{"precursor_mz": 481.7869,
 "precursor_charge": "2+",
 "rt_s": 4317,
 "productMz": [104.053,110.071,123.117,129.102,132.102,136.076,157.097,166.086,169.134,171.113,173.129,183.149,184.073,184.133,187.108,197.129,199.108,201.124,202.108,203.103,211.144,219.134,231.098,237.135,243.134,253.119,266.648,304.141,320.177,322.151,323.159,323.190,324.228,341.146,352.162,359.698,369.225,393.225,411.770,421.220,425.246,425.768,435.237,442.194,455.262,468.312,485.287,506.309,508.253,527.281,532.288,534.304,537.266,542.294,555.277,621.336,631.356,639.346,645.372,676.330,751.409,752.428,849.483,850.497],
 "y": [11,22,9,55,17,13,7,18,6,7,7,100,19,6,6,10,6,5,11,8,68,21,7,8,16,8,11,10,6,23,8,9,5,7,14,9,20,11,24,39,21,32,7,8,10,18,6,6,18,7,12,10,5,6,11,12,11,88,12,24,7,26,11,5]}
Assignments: imm H = 110.071, y(1) = 132.102, a(2) = 183.149, internal-VS = 187.108, y(2)-H2O = 201.124, b(2) = 211.144, y(2) = 219.134, internal-HV = 237.135, internal-PSH-H2O = 304.141, y(6)^2+ = 320.177, internal-PSH = 322.151, b(6)^2+ = 323.190, b(3) = 324.228, internal-PSHV = 421.220, y(8)^2+ = 425.246, internal-LPSH = 435.237, y(4) = 455.262, internal-PSHVS = 508.253, internal-PLPSH = 532.288, y(5) = 542.294, y(6)-H2O = 621.336, internal-PLPSHV = 631.356, y(6) = 639.346, b(6) = 645.372, y(7) = 752.428, y(8) = 849.483
Leading candidate: LPLPSHVSL (confidence 0.99)
Mods: none | Theoretical neutral mass: 961.5597 Da | Share of listed intensity explained: 55% | Bonds covered: 8 of 8 | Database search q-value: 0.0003 | Protein's organism: Homo sapiens | Precursor neutral mass: 961.559 Da

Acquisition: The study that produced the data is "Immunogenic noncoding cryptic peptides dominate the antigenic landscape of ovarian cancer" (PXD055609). Taxonomy: Homo sapiens. Sample details: clinical group: metastatic ovarian cancer; extract: HLA class I immunopeptidome. No protease was used to prepare these peptides. Instrument: Orbitrap Eclipse (fragmentation by HCD).